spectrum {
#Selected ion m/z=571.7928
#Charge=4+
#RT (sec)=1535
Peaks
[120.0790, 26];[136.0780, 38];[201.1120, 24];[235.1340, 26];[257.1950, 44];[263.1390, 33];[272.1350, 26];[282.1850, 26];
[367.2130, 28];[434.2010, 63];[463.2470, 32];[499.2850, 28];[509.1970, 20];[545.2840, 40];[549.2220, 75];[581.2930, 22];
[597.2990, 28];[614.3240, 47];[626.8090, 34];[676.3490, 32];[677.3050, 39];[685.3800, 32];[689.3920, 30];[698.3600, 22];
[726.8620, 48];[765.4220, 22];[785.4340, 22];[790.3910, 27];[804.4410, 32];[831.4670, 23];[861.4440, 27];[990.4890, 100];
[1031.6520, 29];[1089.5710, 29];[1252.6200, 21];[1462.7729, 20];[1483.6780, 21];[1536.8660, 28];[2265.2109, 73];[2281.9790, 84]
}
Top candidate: DRVKDFATVYVEAIKDSGRD (99%)
Formula: C99H158N28O34
Theoretical neutral mass: 2283.1495 Da
Explained intensity: 51%
Bonds covered: 12 of 19
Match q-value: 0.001
Protein match: Apolipoprotein A-I (APOA1, P15497)
Location: 32-51
Stretches of unproven order: D1-R2, V3-D5, F6-A7, S17-D20
Annotation: 434.2010 is y4, 549.2220 is y5, 790.3910 is y7, 861.4440 is y8, 990.4890 is y9, 1089.5710 is y10, 545.2840 is y10++, 1252.6200 is y11, 626.8090 is y11++, 676.3490 is y12++, 726.8620 is y13++, 272.1350 is b2, 614.3240 is b5, 804.4410 is b14++, 597.2990 is b5-NH3, 263.1390 is int. VY, 120.0790 is immonium F, 136.0780 is immonium Y

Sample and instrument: The origin of the sample is Homo sapiens. Sample details: run type: fraction series; strain: IHW09052; material: HLA-homozygous B lymphoblastoid cells; medium: RPMI with 15% fetal bovine serum and sodium pyruvate; extract: HLA-DQ-bound peptides (SPVL3 antibody affinity eluate); fraction: RP-HPLC fraction 23. Proteolytic digestion was not part of the sample preparation. The spectra were recorded on TripleTOF 5600.